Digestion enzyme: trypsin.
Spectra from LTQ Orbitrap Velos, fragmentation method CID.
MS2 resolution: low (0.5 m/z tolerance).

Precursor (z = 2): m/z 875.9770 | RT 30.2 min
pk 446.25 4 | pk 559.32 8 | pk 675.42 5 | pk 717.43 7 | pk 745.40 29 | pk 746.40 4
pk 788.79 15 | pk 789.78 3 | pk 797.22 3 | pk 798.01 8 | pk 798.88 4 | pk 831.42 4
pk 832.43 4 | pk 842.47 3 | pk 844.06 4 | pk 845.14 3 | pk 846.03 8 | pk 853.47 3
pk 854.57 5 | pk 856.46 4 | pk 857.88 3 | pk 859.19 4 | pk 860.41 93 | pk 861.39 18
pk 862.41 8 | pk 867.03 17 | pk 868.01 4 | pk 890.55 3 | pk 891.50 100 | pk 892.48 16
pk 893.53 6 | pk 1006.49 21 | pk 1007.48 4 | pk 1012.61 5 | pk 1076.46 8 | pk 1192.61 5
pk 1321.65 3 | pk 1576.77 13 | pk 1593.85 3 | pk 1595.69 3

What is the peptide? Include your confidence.
[TMT6plex]-SIEADDPFK[TMT6plex]DR [confident, 99%]

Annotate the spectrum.
m/z 891.50: y5
m/z 446.25: y5^2
m/z 1006.49: y6
m/z 1192.61: y8
m/z 1321.65: y9
m/z 559.32: b3
m/z 745.40: b5
m/z 860.41: b6
m/z 1576.77: b10
m/z 788.79: b10^2
m/z 842.47: b6-H2O
m/z 717.43: a5
m/z 1076.46: a8
m/z 867.03: parent-H2O^2
m/z 746.40: b5 iso1
m/z 861.39: b6 iso1
m/z 892.48: y5 iso1
m/z 1007.48: y6 iso1

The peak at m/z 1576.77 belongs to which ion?
Peak m/z 1576.77 -> b10: the first 10 residues (SIEADDPFKD), charge 1+.

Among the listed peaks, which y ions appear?
y5, y6, y8 and y9.

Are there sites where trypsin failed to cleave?
The count is 1, after K9.

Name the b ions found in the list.
b3, b5, b6 and b10.